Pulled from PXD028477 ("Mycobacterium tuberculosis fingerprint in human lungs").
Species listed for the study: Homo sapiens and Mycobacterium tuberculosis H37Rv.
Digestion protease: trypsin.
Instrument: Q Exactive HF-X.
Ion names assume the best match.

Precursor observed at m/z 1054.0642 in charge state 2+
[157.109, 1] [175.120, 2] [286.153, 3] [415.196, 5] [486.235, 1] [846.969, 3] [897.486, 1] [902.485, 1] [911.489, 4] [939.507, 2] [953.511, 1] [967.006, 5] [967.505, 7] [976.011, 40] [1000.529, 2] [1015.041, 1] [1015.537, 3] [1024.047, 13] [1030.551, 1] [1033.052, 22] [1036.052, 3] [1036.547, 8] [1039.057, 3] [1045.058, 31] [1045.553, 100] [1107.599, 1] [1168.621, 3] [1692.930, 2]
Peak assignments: 175.12: y1 +R | 1000.53: y10 | 1168.62: y12 +PA | 1692.93: y17 | 846.97: y17^2 | 911.49: y18^2 +E | 976.01: y19^2 +E | 286.15: b2 +RE | 415.20: b3 +E | 486.24: b4 +A | 939.51: b8 | 1107.60: b10 +PA | 967.01: b19^2 | 157.11: y1-H2O | 902.49: y18-H2O^2 | 967.51: y19-NH3^2 | 1045.06: parent-H2O^2 | 1045.55: parent-NH3^2
First choice: REEAPSLRPAPPPISGGGYR
Probability: 90%
Could also be: none in contention
PTMs: none | Chemical formula: C92H147N29O28 | Error: +8.0 ppm | Share of listed intensity explained: 79% | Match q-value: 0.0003 | From protein: Fibrinogen beta chain (FGB, P02675) | Species: Homo sapiens | Measured neutral mass: 2106.114 Da | Residues the ladder does not order: P5-R8, P9-A10, P11-Y19